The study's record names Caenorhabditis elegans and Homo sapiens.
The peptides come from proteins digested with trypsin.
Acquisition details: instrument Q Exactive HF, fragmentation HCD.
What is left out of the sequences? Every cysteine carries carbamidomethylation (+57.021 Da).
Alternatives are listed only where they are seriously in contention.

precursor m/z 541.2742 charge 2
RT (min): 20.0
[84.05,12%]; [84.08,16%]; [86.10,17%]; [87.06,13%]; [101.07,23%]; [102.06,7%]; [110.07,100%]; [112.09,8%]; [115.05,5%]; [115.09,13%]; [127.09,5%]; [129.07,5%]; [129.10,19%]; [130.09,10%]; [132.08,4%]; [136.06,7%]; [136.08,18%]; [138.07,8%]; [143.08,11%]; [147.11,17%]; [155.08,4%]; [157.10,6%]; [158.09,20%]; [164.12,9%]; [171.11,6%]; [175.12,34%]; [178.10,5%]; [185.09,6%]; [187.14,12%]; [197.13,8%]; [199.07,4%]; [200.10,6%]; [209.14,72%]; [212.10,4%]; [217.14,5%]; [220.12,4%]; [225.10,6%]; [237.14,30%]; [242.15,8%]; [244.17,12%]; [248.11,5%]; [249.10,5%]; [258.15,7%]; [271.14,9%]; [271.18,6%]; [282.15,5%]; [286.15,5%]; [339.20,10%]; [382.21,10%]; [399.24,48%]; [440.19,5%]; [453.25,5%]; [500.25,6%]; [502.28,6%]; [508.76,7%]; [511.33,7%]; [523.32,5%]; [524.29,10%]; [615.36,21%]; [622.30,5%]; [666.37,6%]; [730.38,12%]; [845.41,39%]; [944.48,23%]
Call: HVN[Deamidated]DLAQQR (prob. 99%)
PTMs: deamidation on N3 | Cleavages seen: 6 of 8 | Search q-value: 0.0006 | Organism: Caenorhabditis elegans | Observed mass: 1080.534 Da
Assignments: 110.07 (immonium H) | 209.14 (a2) | 845.41 (y7) | 175.12 (y1) | 237.14 (b2) | 101.07 (immonium Q) | 944.48 (y8) | 615.36 (y5) | 158.09 (y1-NH3) | 86.10 (immonium L/I) | 730.38 (y6) | 84.05 (immonium Q-NH3) | 112.09 (immonium R-NH3) | 200.10 (AQ internal) | 502.28 (y4) | 286.15 (y2-NH3)